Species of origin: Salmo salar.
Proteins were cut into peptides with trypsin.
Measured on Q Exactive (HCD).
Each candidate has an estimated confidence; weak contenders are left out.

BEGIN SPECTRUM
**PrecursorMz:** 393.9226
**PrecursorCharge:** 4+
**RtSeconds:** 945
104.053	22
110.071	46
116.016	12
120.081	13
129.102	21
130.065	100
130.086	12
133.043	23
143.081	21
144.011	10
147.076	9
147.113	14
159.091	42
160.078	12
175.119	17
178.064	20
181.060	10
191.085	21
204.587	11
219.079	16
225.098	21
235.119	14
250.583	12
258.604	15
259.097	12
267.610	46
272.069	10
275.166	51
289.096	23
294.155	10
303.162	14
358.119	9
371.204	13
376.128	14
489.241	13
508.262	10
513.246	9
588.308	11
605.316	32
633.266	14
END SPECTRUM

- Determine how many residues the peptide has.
  Length: 13 residues.

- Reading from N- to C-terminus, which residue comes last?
  K, lysine.

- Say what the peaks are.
  104.053 (imm. M) | 110.071 (imm. H) | 129.102 (y1-H2O) | 130.086 (y1-NH3) | 133.043 (a1) | 147.113 (y1) | 159.091 (imm. W) | 272.069 (b2-NH3) | 289.096 (b2) | 294.155 (y5-H2O(2+)) | 303.162 (y5(2+)) | 358.119 (b3-H2O) | 371.204 (y3) | 376.128 (b3) | 508.262 (y4) | 605.316 (y5)

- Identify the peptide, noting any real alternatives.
  C(+57.02)QSWSSMTPHSHK
Match confidence: secure

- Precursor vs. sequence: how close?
  Theoretical m/z 393.9225; mass error +0.2 ppm.